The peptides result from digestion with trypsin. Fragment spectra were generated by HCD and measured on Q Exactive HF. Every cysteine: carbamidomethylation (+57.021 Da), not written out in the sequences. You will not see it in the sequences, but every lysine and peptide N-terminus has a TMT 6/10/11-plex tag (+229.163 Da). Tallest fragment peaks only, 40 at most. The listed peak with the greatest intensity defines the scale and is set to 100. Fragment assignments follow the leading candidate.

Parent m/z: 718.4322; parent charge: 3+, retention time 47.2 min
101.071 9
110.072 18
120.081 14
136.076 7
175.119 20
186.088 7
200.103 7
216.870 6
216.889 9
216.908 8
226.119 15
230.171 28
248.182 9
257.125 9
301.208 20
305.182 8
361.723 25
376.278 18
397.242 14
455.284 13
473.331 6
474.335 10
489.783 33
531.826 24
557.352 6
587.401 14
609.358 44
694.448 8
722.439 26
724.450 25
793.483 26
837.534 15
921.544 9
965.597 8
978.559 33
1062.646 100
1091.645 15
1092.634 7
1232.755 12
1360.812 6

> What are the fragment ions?
175.119 y1; 724.450 y6; 837.534 y7; 965.597 y8; 1062.646 y9; 531.826 y9 2+; 1232.755 y11; 1360.812 y12; 301.208 b1; 455.284 b3; 609.358 b5; 722.439 b6; 793.483 b7; 921.544 b8; 978.559 b9; 1091.645 b10; 694.448 a6; 186.088 int. QG; 200.103 int. AQ; 226.119 int. PQ; 257.125 int. AQG; 101.071 imm Q; 110.072 imm H; 230.171 tag ion

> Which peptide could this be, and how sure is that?
* APGPGLAQGLPQLHSLVLR 0.99

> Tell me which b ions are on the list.
b1, b3, b5, b6, b7, b8, b9 and b10.

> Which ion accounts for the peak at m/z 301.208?
For m/z 301.208, the assignment is b1: the first residue (A), charge 1+.

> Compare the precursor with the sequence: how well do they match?
The calculated value is m/z 718.4301, and the resulting error is +3.0 ppm.